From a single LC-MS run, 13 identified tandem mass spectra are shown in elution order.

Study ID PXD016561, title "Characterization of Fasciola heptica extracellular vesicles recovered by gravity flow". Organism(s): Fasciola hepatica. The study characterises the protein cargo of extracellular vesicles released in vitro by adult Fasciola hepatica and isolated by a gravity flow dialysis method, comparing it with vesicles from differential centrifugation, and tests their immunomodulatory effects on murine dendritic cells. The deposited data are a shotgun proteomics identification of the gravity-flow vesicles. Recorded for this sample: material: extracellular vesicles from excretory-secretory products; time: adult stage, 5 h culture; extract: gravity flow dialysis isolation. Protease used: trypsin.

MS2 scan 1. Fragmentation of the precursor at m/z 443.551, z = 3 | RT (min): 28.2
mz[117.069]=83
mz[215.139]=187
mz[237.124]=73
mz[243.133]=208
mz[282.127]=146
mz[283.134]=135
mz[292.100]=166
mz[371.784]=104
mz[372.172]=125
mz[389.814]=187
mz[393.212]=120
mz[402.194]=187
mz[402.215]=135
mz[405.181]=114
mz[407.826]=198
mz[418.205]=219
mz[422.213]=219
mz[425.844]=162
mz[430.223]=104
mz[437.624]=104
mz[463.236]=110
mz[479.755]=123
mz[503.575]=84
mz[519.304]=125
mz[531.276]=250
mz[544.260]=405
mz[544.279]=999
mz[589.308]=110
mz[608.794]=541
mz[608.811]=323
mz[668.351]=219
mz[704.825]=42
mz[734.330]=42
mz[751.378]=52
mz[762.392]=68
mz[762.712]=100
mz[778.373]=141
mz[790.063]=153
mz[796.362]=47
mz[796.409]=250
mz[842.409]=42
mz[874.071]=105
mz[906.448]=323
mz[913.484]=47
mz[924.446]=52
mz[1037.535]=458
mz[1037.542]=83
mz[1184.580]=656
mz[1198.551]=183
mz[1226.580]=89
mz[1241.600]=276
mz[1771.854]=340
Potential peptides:
- SGM[+15.9949]LQQHINER (99%)
Cleavages seen: 7 of 10
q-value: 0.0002
From protein: E3 ubiquitin-protein ligase (D915_007478, A0A4E0R1D9)
Residues: 346-356
Observed mass: 1327.631 Da
Explained peaks:
418.21 y3+
668.35 y5+
796.41 y6+
924.45 y7+
1037.54 y8+
1184.58 y9+
1241.60 y10+
292.10 b3+
405.18 b4+
906.45 y7-H2O+

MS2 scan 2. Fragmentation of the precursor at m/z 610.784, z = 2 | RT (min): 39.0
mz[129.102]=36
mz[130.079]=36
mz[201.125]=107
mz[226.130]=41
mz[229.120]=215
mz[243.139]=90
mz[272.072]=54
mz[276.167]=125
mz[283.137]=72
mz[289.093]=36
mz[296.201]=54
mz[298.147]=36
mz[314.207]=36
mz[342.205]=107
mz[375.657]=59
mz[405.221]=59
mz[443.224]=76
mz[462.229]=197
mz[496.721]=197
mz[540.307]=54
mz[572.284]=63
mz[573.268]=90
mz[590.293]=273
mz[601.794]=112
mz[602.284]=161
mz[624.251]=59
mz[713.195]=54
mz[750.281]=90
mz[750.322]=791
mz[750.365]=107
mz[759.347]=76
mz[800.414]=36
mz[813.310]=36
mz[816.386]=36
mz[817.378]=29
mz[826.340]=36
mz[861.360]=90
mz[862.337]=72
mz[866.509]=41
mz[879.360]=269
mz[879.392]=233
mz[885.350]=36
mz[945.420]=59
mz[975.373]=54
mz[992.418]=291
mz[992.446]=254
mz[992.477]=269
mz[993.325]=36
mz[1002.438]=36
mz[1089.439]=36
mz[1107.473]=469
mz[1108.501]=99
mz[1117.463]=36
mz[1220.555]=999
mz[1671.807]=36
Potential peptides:
- IDLEC[+57.0215]QGETR (99%)
Cleavages seen: 7 of 9
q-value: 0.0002
From protein: Tegumental antigen (D915_001366, A0A4E0RZ43)
Residues: 109-118
Observed mass: 1219.553 Da
Explained peaks:
276.17 y2+
462.23 y4+
590.29 y5+
750.32 y6+
375.66 y6++
879.36 y7+
992.45 y8+
496.72 y8++
1107.47 y9+
229.12 b2+
342.21 b3+
759.35 b6+
572.28 y5-H2O+
573.27 y5-NH3+
861.36 y7-H2O+
862.34 y7-NH3+
201.13 a2+
314.21 a3+
1220.56 parent+

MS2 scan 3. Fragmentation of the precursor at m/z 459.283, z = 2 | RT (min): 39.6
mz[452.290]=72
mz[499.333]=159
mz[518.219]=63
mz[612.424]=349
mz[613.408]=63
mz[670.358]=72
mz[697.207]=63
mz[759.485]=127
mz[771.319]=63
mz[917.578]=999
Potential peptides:
- GTFLKPVR (90%)
Cleavages seen: 3 of 7
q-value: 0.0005
From protein: T-cell immunomodulatory protein (D915_001347, A0A4E0RM90)
Residues: 254-261
Observed mass: 916.551 Da
Explained peaks:
499.33 y4+
612.42 y5+
759.49 y6+

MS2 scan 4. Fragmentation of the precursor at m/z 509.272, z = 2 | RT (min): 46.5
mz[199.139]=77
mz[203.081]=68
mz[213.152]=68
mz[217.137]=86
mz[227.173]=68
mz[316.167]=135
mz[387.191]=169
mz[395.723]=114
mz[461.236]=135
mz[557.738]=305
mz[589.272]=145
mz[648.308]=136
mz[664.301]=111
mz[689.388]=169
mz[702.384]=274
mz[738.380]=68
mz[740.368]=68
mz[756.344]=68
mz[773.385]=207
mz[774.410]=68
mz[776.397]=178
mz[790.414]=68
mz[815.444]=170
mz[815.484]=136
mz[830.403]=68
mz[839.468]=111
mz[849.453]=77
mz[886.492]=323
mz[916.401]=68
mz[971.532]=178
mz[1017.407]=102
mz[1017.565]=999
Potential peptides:
- MAILQGEGAK (90%)
Cleavages seen: 4 of 9
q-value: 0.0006
From protein: Nuclear export mediator factor NEMF (D915_003005, A0A4E0RC36)
Residues: 831-840
Observed mass: 1016.529 Da
Explained peaks:
461.24 y5+
702.38 y7+
815.44 y8+
886.49 y9+
203.08 b2+
316.17 b3+
387.19 y4-NH3+

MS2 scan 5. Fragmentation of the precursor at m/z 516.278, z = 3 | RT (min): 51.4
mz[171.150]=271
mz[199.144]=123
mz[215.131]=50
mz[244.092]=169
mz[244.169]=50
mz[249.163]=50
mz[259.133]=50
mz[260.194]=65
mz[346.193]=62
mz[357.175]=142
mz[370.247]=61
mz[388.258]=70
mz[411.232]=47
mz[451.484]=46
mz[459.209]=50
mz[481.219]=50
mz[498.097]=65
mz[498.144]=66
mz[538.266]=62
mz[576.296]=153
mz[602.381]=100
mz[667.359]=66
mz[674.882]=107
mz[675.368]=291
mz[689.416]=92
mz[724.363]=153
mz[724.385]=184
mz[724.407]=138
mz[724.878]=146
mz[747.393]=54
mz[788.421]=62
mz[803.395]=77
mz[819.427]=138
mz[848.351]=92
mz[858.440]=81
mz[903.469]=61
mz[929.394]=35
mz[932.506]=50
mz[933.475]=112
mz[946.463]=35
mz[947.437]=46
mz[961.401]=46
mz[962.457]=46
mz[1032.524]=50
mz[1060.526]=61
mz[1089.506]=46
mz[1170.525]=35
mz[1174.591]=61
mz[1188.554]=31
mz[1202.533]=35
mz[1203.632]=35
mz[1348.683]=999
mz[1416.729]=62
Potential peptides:
- VVC[+57.0215]RVDESTLQLK (99%)
Cleavages seen: 7 of 12
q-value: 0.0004
From protein: V-type proton ATPase subunit S1/VOA1 transmembrane domain-containing protein (D915_008500, A0A4E0RXQ8)
Residues: 71-83
Observed mass: 1545.812 Da
Explained peaks:
260.19 y2+
388.26 y3+
602.38 y5+
689.42 y6+
933.48 y8+
1348.68 y11+
724.39 y12++
199.14 b2+
171.15 a2+

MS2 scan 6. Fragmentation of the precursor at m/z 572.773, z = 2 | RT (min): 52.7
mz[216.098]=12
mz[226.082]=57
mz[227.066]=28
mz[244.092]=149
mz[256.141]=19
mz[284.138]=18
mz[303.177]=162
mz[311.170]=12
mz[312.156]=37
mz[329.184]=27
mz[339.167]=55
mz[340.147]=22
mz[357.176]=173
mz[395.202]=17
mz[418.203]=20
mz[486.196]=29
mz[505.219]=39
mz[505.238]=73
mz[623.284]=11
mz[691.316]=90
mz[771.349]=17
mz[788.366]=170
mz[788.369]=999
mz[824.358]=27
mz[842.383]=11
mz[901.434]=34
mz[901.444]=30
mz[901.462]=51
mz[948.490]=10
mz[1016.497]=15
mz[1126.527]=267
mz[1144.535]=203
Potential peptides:
- QDIPWSDQR (99%)
Cleavages seen: 6 of 8
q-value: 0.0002
From protein: Multidrug resistance protein 2 (D915_007347, A0A4E0RJS6)
Residues: 124-132
Observed mass: 1143.531 Da
Explained peaks:
303.18 y2+
418.20 y3+
505.24 y4+
691.32 y5+
788.37 y6+
901.44 y7+
244.09 b2+
357.18 b3+
771.35 y6-NH3+
226.08 b2-H2O+
227.07 b2-NH3+
339.17 b3-H2O+
340.15 b3-NH3+
623.28 b5-NH3+
824.36 b7-H2O+
216.10 a2+
329.18 a3+
1144.54 parent+
284.14 int PW
486.20 int PWSD

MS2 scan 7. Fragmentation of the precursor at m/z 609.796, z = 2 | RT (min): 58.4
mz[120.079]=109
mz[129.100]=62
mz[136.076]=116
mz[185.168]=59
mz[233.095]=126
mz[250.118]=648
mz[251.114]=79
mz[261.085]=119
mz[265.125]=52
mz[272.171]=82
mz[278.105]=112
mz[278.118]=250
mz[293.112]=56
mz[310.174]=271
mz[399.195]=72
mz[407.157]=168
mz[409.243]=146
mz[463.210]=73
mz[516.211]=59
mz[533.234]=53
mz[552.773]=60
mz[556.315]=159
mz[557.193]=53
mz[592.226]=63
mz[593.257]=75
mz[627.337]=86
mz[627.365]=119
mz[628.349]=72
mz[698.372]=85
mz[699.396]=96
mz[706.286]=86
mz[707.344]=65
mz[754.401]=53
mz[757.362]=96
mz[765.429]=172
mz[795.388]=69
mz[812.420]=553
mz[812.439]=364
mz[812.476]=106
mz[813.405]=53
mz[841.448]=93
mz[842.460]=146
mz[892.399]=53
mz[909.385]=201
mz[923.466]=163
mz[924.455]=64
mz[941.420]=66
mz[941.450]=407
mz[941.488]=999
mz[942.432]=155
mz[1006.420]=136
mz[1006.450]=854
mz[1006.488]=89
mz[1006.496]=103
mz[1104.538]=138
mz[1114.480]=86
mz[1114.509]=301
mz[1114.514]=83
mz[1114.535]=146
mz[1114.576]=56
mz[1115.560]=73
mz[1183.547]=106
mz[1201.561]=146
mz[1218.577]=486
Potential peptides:
- NYENAAFVYK (99%)
Cleavages seen: 7 of 9
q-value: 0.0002
From protein: Gamma-soluble NSF attachment protein (D915_000960, A0A4E0RXQ2)
Residues: 76-85
Observed mass: 1217.577 Da
Explained peaks:
310.17 y2+
409.24 y3+
556.32 y4+
812.44 y7+
941.49 y8+
1104.54 y9+
552.77 y9++
278.12 b2+
407.16 b3+
592.23 b5+
795.39 y7-NH3+
923.47 y8-H2O+
924.46 y8-NH3+
261.09 b2-NH3+
892.40 b8-NH3+
250.12 a2+
1218.58 parent+
120.08 immonium F
136.08 immonium Y

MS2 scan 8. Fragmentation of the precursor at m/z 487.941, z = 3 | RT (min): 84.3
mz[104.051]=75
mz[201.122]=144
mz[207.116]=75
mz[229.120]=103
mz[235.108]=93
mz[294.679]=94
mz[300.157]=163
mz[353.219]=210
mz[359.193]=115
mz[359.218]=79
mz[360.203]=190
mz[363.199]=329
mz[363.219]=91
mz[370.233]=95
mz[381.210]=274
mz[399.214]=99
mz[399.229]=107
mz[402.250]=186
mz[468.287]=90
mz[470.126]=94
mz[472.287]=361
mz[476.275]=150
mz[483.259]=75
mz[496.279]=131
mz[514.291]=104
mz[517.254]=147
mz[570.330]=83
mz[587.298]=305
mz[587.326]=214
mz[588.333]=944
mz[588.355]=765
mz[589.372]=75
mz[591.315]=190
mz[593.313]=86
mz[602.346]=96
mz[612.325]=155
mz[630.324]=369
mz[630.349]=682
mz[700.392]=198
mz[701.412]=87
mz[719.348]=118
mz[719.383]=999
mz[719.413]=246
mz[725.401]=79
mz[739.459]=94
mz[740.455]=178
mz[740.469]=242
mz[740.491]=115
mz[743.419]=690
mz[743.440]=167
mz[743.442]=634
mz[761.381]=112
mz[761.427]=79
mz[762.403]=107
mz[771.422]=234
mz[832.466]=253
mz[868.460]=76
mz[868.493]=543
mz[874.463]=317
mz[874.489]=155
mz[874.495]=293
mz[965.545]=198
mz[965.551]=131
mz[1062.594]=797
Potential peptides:
- TKTDALLMVSNLR (90%)
Cleavages seen: 5 of 12
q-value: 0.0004
From protein: Lysosome-associated membrane glycoprotein 5 (D915_006397, A0A4E0R7N2)
Residues: 217-229
Observed mass: 1460.801 Da
Explained peaks:
402.25 y3+
588.36 y5+
294.68 y5++
719.38 y6+
360.20 y6++
832.47 y7+
517.25 b5+
630.35 b6+
743.44 b7+
874.46 b8+
570.33 y5-H2O+
612.33 b6-H2O+
363.22 b7-H2O++
300.16 int DAL
104.05 immonium M

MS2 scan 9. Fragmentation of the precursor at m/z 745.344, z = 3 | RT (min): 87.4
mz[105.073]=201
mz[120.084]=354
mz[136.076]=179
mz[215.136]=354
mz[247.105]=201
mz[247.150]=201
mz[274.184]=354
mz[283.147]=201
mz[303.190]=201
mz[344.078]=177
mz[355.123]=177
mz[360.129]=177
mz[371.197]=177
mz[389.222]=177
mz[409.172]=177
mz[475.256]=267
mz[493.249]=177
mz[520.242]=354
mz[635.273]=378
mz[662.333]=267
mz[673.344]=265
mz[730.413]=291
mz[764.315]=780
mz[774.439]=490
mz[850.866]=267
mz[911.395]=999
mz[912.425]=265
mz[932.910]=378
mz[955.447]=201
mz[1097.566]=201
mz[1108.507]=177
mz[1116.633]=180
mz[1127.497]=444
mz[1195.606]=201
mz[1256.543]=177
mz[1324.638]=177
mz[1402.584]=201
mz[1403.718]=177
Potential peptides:
- IEQVM[+15.9949]SKFESQFEDMDVR (90%)
Cleavages seen: 9 of 17
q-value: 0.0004
From protein: Charged multivesicular body protein 1 (D915_004595, A0A4E0RBD7)
Residues: 116-133
Observed mass: 2233.010 Da
Explained peaks:
274.18 y2+
389.22 y3+
520.24 y4+
635.27 y5+
764.32 y6+
911.40 y7+
1402.58 y11+
371.20 b3+
1108.51 b9+
215.14 a2+

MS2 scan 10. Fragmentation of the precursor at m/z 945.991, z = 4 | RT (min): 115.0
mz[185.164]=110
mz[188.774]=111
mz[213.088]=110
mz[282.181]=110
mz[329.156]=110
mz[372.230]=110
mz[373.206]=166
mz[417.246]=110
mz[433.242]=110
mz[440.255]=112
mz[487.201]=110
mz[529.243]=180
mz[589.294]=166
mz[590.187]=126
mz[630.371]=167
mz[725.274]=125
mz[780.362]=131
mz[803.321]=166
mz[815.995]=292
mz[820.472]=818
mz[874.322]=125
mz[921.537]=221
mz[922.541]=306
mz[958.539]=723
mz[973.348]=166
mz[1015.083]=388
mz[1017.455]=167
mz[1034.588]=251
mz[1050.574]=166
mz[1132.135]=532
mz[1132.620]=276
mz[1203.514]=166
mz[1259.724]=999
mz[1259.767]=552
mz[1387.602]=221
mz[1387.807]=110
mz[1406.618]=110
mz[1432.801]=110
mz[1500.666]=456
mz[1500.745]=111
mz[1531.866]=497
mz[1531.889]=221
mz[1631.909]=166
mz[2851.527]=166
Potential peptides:
- VIC[+57.0215]ADNEQSSVDSIYAIGDIVSGKPQLTPVAIHAGR (90%)
Cleavages seen: 10 of 35
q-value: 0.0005
Observed mass: 3779.935 Da
Explained peaks:
820.47 y8+
921.54 y9+
1259.72 y12+
630.37 y12++
1387.81 y13+
1531.87 y15+
958.54 y19++
1015.08 y20++
1132.14 y22++
2851.53 y28+
1203.51 b11+
1387.60 b13-H2O+
1500.67 b14-H2O+
185.16 a2+

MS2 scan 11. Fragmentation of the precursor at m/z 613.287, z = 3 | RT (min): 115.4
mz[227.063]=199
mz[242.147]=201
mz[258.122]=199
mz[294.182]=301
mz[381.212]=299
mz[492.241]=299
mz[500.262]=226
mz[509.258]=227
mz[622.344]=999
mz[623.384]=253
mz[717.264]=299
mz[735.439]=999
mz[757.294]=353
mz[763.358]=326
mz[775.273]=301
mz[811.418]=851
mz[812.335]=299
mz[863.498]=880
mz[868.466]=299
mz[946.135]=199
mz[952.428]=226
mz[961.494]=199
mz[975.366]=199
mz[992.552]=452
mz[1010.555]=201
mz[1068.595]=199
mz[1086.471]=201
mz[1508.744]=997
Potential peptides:
- ENADEDTAEQIIQSFK (90%)
Cleavages seen: 7 of 15
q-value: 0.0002
From protein: Alpha actinin sarcomeric (D915_005898, A0A4E0R869)
Residues: 826-841
Observed mass: 1836.839 Da
Explained peaks:
294.18 y2+
381.21 y3+
622.34 y5+
735.44 y6+
863.50 y7+
992.55 y8+
775.27 b7+
975.37 b9+
492.24 y4-NH3+
227.06 b2-NH3+

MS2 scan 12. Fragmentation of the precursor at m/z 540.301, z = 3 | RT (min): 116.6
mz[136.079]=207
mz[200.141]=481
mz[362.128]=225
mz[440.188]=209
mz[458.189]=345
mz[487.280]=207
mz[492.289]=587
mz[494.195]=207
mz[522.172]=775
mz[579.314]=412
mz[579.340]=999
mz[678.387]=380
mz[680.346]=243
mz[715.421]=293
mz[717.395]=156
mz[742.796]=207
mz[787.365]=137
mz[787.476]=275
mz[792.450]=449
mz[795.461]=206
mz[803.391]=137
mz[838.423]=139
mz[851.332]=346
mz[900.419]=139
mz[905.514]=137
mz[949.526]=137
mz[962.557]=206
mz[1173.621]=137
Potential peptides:
- NLISSAAGLNVSAFVR (90%)
Cleavages seen: 6 of 15
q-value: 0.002
From protein: C2 domain-containing protein (D915_001305, A0A4E0RXA0)
Residues: 395-410
Observed mass: 1617.881 Da
Explained peaks:
492.29 y4+
579.31 y5+
678.39 y6+
792.45 y7+
905.51 y8+
962.56 y9+
1173.62 y12-H2O+
200.14 a2+

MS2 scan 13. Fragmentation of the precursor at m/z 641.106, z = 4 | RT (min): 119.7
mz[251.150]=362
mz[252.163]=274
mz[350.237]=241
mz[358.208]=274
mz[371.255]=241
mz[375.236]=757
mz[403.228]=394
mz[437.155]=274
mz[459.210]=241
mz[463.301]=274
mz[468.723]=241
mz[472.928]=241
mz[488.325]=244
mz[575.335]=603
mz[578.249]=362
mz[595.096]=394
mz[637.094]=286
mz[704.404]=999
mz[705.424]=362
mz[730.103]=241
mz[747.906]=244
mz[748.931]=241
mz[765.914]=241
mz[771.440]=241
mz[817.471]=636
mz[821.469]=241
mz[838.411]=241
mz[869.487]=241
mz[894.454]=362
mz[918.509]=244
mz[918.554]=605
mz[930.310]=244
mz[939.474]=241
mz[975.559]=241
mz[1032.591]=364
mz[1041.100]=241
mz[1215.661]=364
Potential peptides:
- LHTELDETKVILHNTLESLLSR (90%)
Cleavages seen: 8 of 21
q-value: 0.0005
From protein: Synaptobrevin YKT6-B (D915_007742, A0A4E0R377)
Residues: 142-163
Observed mass: 2560.395 Da
Explained peaks:
375.24 y3+
488.33 y4+
704.40 y6+
817.47 y7+
918.51 y8+
575.34 y15+++
1041.10 y18++
251.15 b2+
838.41 b7+
358.21 y3-NH3+
1032.59 y18-NH3++
1215.66 y21-H2O++
459.21 int TELD
463.30 int VILH